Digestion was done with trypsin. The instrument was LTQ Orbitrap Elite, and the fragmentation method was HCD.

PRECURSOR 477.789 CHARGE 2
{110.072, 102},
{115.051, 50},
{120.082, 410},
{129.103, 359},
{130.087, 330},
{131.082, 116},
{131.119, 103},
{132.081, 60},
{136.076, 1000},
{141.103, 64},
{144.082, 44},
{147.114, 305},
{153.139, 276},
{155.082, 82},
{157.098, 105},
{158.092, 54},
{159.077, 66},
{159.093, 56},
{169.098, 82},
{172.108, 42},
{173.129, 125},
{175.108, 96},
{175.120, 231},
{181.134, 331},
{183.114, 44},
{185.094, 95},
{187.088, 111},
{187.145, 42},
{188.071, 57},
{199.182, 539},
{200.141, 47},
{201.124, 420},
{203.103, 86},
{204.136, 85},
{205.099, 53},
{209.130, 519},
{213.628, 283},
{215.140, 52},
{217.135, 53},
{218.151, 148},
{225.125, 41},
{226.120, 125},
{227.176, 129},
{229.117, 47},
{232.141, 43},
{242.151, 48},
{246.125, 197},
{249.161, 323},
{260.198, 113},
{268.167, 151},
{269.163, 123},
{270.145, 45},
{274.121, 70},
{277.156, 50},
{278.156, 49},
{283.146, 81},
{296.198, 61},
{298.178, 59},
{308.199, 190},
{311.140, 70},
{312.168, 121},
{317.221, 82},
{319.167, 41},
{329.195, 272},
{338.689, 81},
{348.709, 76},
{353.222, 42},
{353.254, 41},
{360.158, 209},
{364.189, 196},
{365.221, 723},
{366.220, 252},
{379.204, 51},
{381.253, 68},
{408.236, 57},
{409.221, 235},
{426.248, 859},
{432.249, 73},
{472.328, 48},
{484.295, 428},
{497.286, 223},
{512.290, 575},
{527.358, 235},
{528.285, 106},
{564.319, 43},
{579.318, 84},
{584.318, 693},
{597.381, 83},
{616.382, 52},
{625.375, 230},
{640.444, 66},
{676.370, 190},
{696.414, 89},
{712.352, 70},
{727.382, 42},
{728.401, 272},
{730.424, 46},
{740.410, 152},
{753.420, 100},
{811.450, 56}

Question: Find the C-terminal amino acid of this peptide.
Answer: It is lysine (K).

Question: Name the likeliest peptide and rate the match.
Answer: LLSLYFAK
ID confidence: 0.98

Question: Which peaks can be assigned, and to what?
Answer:
imm. Y	136.076
y3+	365.221
a2+	199.182
y2-NH3+	201.124
imm. F	120.082
y1-H2O+	129.103
y1-NH3+	130.087
y1+	147.114
y6+	728.401
internal-SLY	364.189
y2+	218.151
b2+	227.176
y4+	528.285
b3-H2O+	296.198
y2-H2O+	200.141

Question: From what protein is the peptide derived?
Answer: Mitochondrial 54S ribosomal protein YmL15 (CAALFM_C112610WA, Q59M32), residues 103 to 110.